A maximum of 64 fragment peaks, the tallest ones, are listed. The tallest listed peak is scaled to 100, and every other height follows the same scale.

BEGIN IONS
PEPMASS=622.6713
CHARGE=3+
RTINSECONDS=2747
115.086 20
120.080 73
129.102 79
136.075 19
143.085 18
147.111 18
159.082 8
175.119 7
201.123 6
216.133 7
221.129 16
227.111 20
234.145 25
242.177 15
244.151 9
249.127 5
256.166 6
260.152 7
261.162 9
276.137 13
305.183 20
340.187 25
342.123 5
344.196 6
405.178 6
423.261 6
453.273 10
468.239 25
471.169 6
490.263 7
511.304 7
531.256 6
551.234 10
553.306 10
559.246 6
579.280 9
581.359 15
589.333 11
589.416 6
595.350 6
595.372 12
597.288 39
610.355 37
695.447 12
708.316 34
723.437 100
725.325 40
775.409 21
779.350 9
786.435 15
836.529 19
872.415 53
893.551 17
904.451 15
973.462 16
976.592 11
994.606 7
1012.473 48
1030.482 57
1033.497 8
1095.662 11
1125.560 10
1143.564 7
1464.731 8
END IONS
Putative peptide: AALKPELLGTFQEYASK
P(correct): 99%
Mods: none | Calculated monoisotopic mass: 1864.9935 Da | Precursor error: -0.7 ppm | Explained intensity: 69% | Cleavages seen: 11 of 16 | Observed mass: 1864.992 Da | Cleavage: one end was not made by the enzyme | Order taken from the database: A1-L3, K4-E6, F11-Q12
Annotation: [(147.111, "y1 +K"), (234.145, "y2 +S"), (305.183, "y3 +A"), (468.239, "y4 +Y"), (597.288, "y5 +E"), (872.415, "y7 +FQ"), (973.462, "y8 +T"), (1030.482, "y9 +G"), (1143.564, "y10 +L"), (256.166, "b3 +AAL"), (610.355, "b6 +KPE"), (723.437, "b7 +L"), (836.529, "b8 +L"), (893.551, "b9 +G"), (994.606, "b10 +T"), (129.102, "y1-H2O"), (216.133, "y2-H2O"), (579.280, "y5-H2O"), (708.316, "y6-NH3"), (1012.473, "y9-H2O"), (1125.560, "y10-H2O"), (1464.731, "y13-H2O"), (976.592, "b10-H2O"), (115.086, "a2"), (695.447, "a7"), (340.187, "internal-PEL"), (405.178, "internal-FQE"), (453.273, "internal-PELL"), (120.080, "imm F"), (136.075, "imm Y")]

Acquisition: The digest was prepared with trypsin.